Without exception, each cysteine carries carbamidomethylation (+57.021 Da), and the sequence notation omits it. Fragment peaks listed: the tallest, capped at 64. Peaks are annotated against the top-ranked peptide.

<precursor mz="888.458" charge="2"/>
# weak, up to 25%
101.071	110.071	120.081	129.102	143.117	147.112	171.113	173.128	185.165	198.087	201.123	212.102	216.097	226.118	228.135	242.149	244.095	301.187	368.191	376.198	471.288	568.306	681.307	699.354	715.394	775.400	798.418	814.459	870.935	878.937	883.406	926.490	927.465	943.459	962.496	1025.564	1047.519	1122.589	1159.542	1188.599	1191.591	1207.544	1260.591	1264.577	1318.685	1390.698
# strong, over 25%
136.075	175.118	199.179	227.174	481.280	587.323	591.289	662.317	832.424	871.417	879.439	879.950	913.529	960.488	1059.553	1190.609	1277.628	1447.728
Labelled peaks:
- 101.071: Imm-Q
- 143.117: GL-CO internal
- 171.113: GL internal
- 173.128: LS-CO internal
- 175.118: y1
- 198.087: b3-H2O
- 201.123: LS internal
- 216.097: b3
- 228.135: VQ internal
- 242.149: GLA internal
- 368.191: b5-H2O
- 376.198: y4
- 481.280: b6-H2O
- 568.306: b7-H2O
- 591.289: y6
- 662.317: y7
- 699.354: b8-H2O
- 775.400: y8
- 798.418: b9-H2O
- 832.424: y9
- 879.439: prec-H2O^2+
- 879.950: prec-NH3^2+
- 926.490: b10-H2O
- 927.465: b10-NH3
- 943.459: y10-NH3
- 960.488: y10
- 1059.553: y11
- 1190.609: y12
- 1260.591: y13-NH3
- 1277.628: y13
- 1390.698: y14
- 1447.728: y15
Best match: GTGLGLSMVQGLASQSGGR
Match probability: 99%
Mods: none
Elemental formula: C72H126N24O26S
Bonds covered: 13 of 18
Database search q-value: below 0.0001

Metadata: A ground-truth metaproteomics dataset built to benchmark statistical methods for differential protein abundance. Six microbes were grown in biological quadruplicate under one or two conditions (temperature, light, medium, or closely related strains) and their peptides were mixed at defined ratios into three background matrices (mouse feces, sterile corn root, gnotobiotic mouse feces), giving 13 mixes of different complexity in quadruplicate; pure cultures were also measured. The peptides come from proteins digested with trypsin. Instrument and fragmentation method: Orbitrap Exploris 480, HCD.